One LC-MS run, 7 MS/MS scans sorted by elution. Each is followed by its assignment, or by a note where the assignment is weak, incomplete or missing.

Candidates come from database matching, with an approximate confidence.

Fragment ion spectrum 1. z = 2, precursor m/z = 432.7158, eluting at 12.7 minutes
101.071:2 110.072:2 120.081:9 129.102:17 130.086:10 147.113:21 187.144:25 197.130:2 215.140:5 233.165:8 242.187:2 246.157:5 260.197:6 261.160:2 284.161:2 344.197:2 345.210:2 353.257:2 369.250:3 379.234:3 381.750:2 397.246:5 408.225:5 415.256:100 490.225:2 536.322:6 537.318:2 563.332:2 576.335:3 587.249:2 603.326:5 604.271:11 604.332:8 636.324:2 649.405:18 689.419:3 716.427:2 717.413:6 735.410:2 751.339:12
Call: IFNEDAR
Estimated probability: 65%
Interpreted peaks: y2 +AR at 246.157, y4 +ED at 490.225, y5 +N at 604.271, y6 +F at 751.339, b2 +IF at 261.160, y5-17 at 587.249, a2 at 233.165, immonium F at 120.081

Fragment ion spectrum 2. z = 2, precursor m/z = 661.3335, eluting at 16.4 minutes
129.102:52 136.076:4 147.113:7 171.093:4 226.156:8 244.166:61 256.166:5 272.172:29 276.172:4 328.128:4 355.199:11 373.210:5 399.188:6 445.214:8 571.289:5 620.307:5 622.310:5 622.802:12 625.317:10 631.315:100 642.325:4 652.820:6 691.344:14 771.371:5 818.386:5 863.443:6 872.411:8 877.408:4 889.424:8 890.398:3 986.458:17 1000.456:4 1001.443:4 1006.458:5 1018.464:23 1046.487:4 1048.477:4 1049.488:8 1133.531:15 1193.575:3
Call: no peptide assigned

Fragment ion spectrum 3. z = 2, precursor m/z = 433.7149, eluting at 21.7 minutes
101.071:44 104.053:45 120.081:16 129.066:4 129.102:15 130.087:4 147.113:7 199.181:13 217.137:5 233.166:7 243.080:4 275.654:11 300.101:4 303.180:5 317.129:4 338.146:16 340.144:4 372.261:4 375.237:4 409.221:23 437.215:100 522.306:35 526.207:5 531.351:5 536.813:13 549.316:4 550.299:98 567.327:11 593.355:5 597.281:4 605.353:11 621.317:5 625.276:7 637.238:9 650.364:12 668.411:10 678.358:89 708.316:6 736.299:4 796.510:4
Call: none found

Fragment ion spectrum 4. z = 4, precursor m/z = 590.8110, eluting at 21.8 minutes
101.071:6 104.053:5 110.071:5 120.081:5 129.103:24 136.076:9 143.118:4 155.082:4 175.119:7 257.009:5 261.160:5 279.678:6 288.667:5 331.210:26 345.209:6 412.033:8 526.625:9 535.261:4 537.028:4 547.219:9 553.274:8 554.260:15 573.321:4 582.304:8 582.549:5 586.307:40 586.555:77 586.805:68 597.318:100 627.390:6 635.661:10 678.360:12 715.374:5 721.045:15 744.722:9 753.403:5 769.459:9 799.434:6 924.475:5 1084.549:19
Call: QAQKDPDREFLVYPDRNLR
Estimated probability: 95%
Theoretical neutral mass: 2359.2033 Da
Precursor error: +4.9 ppm
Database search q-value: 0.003
Protein: Acyl-CoA synthetases (AMP-forming)/AMP-acid ligases II related protein (MMP0566, Q6LZQ8)
Organism: Methanococcus maripaludis
Order not fixed by the main ion series: P6-D7, R8-F10, L11-D15, R16-L18
Interpreted peaks: y1 +R at 175.119, y4^2+ +RNL at 279.678, y9^2+ at 573.321, y12^3+ +REF at 526.625, y14^3+ +PD at 597.318, y15^3+ +D at 635.661, y16^3+ +K at 678.360, y17^3+ +Q at 721.045, y18^3+ +A at 744.722, y6-17 at 753.403, b5-18 at 553.274, b5-17 at 554.260, b18-18^2+ at 1084.549, a1 at 101.071, precursor-18^4+ at 586.307, precursor-17^4+ at 586.555, FL internal at 261.160, immonium F at 120.081, immonium Y at 136.076, precursor-17^4+ iso1 at 586.805

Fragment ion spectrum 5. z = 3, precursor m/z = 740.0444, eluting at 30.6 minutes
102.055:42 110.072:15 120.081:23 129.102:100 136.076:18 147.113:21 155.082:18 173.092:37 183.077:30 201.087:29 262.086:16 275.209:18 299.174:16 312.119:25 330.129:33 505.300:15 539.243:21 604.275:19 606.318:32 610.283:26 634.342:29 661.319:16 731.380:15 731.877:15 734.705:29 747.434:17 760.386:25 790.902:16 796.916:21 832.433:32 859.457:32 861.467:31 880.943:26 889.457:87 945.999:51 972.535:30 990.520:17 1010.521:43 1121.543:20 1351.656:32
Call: NM(+15.99)ITGASQADAAVLVVNVDDAK
Estimated probability: 90%
Theoretical neutral mass: 2217.0947 Da
Precursor error: +7.5 ppm
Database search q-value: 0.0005
Protein: Elongation factor 1-alpha (tuf, Q6LXI1)
Organism: Methanococcus maripaludis
Order not fixed by the main ion series: N1-M2, I3-A6, S7-V13, N17-A21
Interpreted peaks: y1 +K at 147.113, y6 at 661.319, y7 +V at 760.386, y8 +V at 859.457, y9 +L at 972.535, b2 +NM(+15.99) at 262.086, b6 at 604.275, y1-18 at 129.102

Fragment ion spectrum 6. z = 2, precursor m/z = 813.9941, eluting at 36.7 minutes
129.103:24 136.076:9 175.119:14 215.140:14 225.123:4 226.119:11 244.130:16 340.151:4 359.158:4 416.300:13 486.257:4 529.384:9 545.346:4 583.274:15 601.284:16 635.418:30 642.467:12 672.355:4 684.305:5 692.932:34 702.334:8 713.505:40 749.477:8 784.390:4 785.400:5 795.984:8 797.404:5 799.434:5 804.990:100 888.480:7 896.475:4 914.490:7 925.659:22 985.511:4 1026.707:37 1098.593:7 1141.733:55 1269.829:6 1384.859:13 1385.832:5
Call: TIIEK(+42.01)KDDLKIIR
Estimated probability: 30%
Next best: TIIEKK(+42.01)DDLKIIR (prob. 10%)
Localization is not certain.
Interpreted peaks (first sequence): y1 +R at 175.119, y4 +KII at 529.384, y5 +L at 642.467, b2 +TI at 215.140, b8 at 985.511, b9 +L at 1098.593, precursor-18^2+ at 804.990, KDD internal at 359.158

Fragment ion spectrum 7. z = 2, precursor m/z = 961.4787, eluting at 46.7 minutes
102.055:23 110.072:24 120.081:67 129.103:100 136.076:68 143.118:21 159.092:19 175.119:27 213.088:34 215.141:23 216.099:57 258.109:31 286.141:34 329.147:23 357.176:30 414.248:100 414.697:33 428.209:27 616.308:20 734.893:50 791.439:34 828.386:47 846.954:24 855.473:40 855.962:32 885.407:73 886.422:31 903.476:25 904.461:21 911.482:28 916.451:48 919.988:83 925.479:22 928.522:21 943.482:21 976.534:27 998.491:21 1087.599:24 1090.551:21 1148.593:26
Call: none found

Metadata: Organisms in this study: Nitratidesulfovibrio vulgaris str. Hildenborough and Methanococcus maripaludis S2. Sample conditions: treatment: monoculture; material: whole cells; medium: CCMA medium, anaerobic, 37 °C; time: stationary phase. Digestion protease: trypsin. Instrument used: Orbitrap Exploris 480. Fragmentation used: HCD.